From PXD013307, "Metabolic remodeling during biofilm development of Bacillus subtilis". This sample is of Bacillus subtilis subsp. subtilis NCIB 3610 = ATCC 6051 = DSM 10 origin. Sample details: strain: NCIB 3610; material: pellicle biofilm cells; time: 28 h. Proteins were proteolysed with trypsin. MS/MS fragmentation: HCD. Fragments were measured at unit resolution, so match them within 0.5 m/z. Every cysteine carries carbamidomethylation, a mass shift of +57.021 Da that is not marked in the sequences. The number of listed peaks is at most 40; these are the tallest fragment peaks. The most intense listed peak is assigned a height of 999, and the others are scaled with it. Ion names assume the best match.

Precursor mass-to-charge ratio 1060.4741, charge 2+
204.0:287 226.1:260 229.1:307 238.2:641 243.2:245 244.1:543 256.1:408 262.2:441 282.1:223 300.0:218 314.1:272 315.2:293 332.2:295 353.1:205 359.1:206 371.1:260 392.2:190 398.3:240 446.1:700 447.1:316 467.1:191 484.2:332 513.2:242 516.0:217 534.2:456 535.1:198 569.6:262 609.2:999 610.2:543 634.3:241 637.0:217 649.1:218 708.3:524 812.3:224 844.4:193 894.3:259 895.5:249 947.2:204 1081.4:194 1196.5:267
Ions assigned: y2 +GK = 204.0, y3 +Q = 332.2, y4 +N = 446.1, y5 +Y = 609.2, y6 +V = 708.3, y7 +W = 894.3, b2 +ID = 229.1, b5 +PSA = 484.2, y3-18 = 314.1, y3-17 = 315.2, b5-17 = 467.1
Peptide: IDPSAYDYDWWVYNQGK
Assignment confidence: 99%
Mods: none; Bonds covered: 8 of 16; From protein: Uncharacterized membrane protein YlbC (ylbC, O34586); Residues: 78-94; Organism: Bacillus subtilis